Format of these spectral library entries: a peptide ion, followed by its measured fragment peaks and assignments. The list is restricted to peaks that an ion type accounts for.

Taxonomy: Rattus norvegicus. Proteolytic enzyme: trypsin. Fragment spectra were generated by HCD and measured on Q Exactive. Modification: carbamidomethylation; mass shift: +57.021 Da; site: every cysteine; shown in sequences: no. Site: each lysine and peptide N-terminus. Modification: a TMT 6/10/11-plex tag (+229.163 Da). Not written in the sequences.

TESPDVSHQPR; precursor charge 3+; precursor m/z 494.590
110.072 (0.44) "Imm-H"
158.092 (0.04) "y1-NH3"
175.119 (0.21) "y1"
185.092 (0.05) "SP internal"
197.103 (0.03) "SH-CO internal"
207.088 (0.03) "SH-H2O internal"
213.087 (0.19) "PD internal"
225.098 (0.21) "SH internal"
230.170 (0.11) "whole tag"
255.145 (0.06) "y2-NH3"
266.125 (0.11) "HQ internal"
269.148 (0.27) "y4^2"
272.172 (0.36) "y2"
312.664 (0.15) "y5^2"
331.218 (0.08) "b1"
353.157 (0.12) "SHQ internal"
362.198 (0.05) "y6^2"
382.219 (0.06) "y3-H2O"
383.203 (0.09) "y3-NH3"
400.230 (0.27) "y3"
432.266 (0.07) "a2"
460.260 (0.38) "b2"
468.238 (0.05) "y8^2"
519.298 (0.12) "a3"
529.282 (0.14) "b3-H2O"
537.289 (0.35) "y4"
547.293 (0.70) "b3"
606.309 (0.05) "y5-H2O"
624.321 (0.59) "y5"
723.390 (0.15) "y6"
759.372 (1.00) "b5"
838.416 (0.11) "y7"
858.442 (0.08) "b6"
927.461 (0.08) "b7-H2O"
935.465 (0.04) "y8"
945.473 (0.07) "b7"
Conf.: 0.99